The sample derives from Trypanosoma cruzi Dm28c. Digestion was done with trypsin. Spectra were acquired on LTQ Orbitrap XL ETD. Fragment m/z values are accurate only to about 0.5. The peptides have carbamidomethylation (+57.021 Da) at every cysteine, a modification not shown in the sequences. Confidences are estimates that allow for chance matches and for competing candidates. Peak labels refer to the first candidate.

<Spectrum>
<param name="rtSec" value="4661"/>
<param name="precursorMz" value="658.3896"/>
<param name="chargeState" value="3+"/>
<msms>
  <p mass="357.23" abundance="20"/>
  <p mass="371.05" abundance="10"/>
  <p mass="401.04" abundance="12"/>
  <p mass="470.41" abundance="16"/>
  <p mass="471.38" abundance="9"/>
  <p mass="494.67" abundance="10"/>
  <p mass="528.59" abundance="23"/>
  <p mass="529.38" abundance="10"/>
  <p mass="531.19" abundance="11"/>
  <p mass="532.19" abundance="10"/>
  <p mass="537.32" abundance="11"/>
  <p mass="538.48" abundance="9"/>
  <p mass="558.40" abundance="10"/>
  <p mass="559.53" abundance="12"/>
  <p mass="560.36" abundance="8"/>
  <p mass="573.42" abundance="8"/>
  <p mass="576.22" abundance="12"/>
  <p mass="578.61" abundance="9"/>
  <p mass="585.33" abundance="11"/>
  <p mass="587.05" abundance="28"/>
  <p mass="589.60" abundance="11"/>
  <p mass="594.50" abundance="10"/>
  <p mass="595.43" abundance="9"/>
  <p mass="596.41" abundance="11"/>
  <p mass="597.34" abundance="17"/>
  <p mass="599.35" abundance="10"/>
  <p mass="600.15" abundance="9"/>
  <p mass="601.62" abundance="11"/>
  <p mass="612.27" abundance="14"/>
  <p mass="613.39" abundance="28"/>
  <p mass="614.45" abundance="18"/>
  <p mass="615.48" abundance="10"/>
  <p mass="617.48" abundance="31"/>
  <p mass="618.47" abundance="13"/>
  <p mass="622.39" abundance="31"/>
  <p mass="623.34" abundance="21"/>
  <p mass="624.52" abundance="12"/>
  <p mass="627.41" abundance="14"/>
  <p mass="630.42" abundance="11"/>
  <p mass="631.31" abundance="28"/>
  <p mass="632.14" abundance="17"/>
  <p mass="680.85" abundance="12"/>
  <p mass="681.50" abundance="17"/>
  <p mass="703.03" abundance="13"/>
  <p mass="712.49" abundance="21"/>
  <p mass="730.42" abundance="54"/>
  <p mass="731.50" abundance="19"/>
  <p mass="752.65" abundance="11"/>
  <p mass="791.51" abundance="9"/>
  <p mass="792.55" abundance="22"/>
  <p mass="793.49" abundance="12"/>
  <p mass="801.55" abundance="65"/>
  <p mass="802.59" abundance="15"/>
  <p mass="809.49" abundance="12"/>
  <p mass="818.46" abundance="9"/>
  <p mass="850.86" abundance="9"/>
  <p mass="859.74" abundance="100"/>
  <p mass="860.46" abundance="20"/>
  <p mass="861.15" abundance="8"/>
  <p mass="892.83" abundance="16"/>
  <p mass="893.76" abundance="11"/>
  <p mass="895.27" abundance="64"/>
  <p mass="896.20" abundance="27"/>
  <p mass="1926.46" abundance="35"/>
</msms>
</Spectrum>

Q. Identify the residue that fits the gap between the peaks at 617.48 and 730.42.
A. The spacing comes out at 112.94. That corresponds to leucine or isoleucine (L/I), residue mass 113.08.

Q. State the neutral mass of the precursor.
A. (m/z − 1.00728) × 3 = 1972.147 Da.

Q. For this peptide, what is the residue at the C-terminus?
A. Lysine, symbol K.

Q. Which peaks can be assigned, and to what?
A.
ion	m/z
y3 +PIK	357.23
y4 +I	470.41
y5 +M[Oxidation]	617.48
y6 +L	730.42
y7 +A	801.55
y11^2	631.31
y12^2 +V	680.85
y15^2 +PLF	859.74
y16^2 +A	895.27
b6	613.39
b7 +V	712.49
b8 +P	809.49
b10^2 +TY	537.32
b11^2 +V	587.05
b12^2 +A	622.39
b14^2 +LM[Oxidation]	752.65
y5-H2O	599.35
b8-H2O	791.51
b10-H2O^2	528.59
y5 M+1	618.47
y6 M+1	731.50
y7 M+1	802.59

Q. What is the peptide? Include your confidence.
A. AIAPLFVPTYVALM[Oxidation]IPIK - 0.99